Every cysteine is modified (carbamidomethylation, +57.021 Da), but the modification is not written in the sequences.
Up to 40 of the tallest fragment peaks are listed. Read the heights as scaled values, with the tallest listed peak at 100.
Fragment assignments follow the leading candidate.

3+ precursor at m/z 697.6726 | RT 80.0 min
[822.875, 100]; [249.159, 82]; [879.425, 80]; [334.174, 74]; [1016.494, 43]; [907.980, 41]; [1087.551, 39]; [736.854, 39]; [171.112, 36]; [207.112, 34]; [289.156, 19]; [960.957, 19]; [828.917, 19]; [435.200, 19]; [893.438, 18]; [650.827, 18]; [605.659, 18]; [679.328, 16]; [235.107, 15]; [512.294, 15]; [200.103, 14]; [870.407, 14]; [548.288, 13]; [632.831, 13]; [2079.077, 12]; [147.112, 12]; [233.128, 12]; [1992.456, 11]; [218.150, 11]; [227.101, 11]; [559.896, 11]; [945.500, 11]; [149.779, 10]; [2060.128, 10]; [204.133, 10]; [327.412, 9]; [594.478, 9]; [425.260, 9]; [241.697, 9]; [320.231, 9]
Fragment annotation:
y1: 147.112
y2: 218.150
y4: 435.200
y5: 548.288
y6: 679.328
y8: 879.425
y9: 1016.494
y10: 1087.551
y12^2+: 650.827
y14^2+: 736.854
y16^2+: 822.875
y18^2+: 960.957
b2: 171.112
b3: 334.174
b16^2+: 828.917
y17-H2O^2+: 870.407
AY-CO internal: 207.112
AY internal: 235.107
Call: VAYIGDGN[+0.9840]NVAHSLMIGCAK
Match confidence: 90%
Elemental formula: C89H143N25O29S2
Calculated monoisotopic mass: 2089.9925 Da
Error: +1.7 ppm
Share of listed intensity explained: 62%
Backbone bonds with an ion: 13 of 19
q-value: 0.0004
Protein: Ornithine carbamoyltransferase (argF, P18186)
Residues: 158-177
Taxon: Bacillus subtilis
Precursor neutral mass: 2089.996 Da
Residues the ladder does not order: V1-A2, G5-D6, G7-N8, N9-V10, S13-L14, G17-C18

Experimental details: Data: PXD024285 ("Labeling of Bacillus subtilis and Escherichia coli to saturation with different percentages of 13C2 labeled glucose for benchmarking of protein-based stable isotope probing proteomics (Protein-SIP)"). Organisms in this study: Escherichia coli and Bacillus subtilis subsp. subtilis 6051-HGW. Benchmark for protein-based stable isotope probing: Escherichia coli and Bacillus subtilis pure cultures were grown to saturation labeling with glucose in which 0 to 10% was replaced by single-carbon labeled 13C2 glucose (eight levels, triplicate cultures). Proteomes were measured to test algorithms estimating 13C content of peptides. Proteolysis was carried out with trypsin. The measurements used Q Exactive Plus as the mass spectrometer and HCD for fragmentation.